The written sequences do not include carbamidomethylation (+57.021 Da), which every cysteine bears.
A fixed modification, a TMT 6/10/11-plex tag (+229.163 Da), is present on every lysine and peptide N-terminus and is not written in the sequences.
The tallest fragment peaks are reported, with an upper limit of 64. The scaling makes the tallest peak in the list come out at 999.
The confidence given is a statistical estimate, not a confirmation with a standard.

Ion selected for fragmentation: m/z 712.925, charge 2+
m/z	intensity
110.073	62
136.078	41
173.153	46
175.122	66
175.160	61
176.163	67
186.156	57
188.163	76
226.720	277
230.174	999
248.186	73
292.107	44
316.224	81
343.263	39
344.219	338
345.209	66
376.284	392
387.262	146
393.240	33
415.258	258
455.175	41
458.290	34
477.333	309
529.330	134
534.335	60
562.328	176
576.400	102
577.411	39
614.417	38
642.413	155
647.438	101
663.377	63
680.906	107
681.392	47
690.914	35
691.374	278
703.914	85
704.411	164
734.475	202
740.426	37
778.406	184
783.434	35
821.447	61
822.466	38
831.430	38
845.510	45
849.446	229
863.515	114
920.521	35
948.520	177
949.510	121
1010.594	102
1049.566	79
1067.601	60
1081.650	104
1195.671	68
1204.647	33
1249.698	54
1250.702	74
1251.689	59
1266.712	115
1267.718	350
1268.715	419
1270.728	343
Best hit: NAFESAVTK
Certainty: 0.99
Mods: only the fixed ones
Elemental formula: C58[13C]8H107N13[15N]2O19
Explained intensity: 60%
Bonds covered: 8 of 8
Protein match: Protein KINESIN LIGHT CHAIN-RELATED 1 (KLCR1, O81629)
Location: 454-462
Species: Arabidopsis thaliana
Observed mass: 1423.835 Da
Ions assigned:
110.073	62	?
136.078	41	?
173.153	46	?
175.122	66	?
175.160	61	?
176.163	67	?
186.156	57	?
188.163	76	?
226.720	277	?
230.174	999	whole tag
248.186	73	?
292.107	44	?
316.224	81	a1
343.263	39	?
344.219	338	b1
345.209	66	?
376.284	392	y1
387.262	146	a2
393.240	33	?
415.258	258	b2
455.175	41	?
458.290	34	?
477.333	309	y2
529.330	134	?
534.335	60	a3
562.328	176	b3
576.400	102	y3
577.411	39	y3 isotope
614.417	38	?
642.413	155	?
647.438	101	y4
663.377	63	a4
680.906	107	?
681.392	47	?
690.914	35	?
691.374	278	b4
703.914	85	prec-H2O 2+
704.411	164	prec-NH3 2+
734.475	202	y5
740.426	37	?
778.406	184	b5
783.434	35	?
821.447	61	a6
822.466	38	?
831.430	38	b6-H2O
845.510	45	y6-H2O
849.446	229	b6
863.515	114	y6
920.521	35	a7
948.520	177	b7
949.510	121	b7 isotope
1010.594	102	y7
1049.566	79	b8
1067.601	60	?
1081.650	104	?
1195.671	68	?
1204.647	33	?
1249.698	54	?
1250.702	74	?
1251.689	59	?
1266.712	115	?
1267.718	350	?
1268.715	419	?
1270.728	343	?

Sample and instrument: organism=Arabidopsis thaliana. The sample: material: whole seedlings. Proteolysis: trypsin. Instrument and fragmentation method: Q Exactive, HCD.